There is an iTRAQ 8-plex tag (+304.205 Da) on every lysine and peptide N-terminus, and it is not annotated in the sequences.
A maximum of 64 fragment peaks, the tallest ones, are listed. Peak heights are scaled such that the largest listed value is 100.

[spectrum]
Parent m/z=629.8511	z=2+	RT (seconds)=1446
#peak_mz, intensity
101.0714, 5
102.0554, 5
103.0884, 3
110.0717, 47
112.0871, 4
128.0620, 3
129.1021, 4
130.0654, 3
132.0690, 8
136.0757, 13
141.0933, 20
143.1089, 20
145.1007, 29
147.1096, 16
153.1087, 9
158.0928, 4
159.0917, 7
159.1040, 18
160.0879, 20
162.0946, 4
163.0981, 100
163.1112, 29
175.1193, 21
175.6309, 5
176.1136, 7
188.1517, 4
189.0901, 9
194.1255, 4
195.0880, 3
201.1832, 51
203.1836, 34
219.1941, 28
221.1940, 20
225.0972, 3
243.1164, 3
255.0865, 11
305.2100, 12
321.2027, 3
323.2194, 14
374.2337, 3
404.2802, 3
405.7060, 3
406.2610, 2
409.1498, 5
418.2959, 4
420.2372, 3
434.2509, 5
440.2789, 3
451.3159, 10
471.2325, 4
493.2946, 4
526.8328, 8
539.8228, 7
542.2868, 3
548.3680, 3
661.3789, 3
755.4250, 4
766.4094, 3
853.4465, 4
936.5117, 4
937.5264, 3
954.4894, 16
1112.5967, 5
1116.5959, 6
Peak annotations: y1 +R (175.12); y6 (766.41); y7 +S (853.45); b1 +T (406.26); b2 +S (493.29); b4 +YV (755.43); y1-NH3 (158.09); b6-H2O (937.53); imm. E (102.06); imm. R-NH3 (112.09); imm. Y (136.08)
Match: TSYVLSER, 0.90
Mods: only the fixed ones; Calculated mass: 1257.6872 Da; Precursor mass error: +0.4 ppm; Bond coverage: 4 of 7; Observed mass: 1257.688 Da; Order taken from the database: Y3-V4, L5-E7

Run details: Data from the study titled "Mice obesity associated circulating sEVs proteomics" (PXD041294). Sample conditions: organism: Mus musculus; strain: C57BL/6; material: circulating small extracellular vesicles from blood; extract: ultracentrifugation-purified small extracellular vesicles, tryptic peptides; diet: control diet and high fat diet samples mixed (iTRAQ). Digest: trypsin. MS/MS acquired on Q Exactive.